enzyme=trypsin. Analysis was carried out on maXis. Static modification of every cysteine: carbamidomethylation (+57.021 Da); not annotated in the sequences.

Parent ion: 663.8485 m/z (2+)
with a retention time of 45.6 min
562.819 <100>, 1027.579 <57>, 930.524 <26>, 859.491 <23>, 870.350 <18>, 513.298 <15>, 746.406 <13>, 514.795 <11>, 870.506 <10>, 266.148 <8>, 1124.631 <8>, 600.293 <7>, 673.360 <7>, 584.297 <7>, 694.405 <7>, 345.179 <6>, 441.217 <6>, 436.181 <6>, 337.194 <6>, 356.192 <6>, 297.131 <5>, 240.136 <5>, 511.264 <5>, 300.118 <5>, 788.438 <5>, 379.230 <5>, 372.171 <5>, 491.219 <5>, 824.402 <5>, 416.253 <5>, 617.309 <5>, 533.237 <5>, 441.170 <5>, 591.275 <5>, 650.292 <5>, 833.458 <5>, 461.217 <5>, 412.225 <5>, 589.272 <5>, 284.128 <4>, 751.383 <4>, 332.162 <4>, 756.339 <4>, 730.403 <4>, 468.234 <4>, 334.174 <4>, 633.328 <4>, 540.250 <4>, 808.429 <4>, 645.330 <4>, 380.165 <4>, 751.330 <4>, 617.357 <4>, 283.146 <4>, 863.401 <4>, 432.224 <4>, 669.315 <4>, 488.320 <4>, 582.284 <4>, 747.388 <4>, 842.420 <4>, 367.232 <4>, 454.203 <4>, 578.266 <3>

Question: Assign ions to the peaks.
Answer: y4 (488.320) | y5 (617.357) | y6 (746.406) | y7 (859.491) | y8 (930.524) | y9 (1027.579) | y10 (1124.631) | y10^2 (562.819) | b3 (300.118) | internal-PPA (266.148)

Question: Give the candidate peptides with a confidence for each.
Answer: SDPPAIEESLLR 0.99

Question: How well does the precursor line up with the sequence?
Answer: With a calculated m/z of 663.8486, the error comes to -0.2 ppm.

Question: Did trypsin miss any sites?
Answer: Zero missed sites.

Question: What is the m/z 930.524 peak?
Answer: m/z 930.524: y8, the last 8 residues (AIEESLLR), charge 1+.

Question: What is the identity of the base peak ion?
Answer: The peak at m/z 562.819 belongs to y10^2, i.e. the last 10 residues (PPAIEESLLR), charge 2+.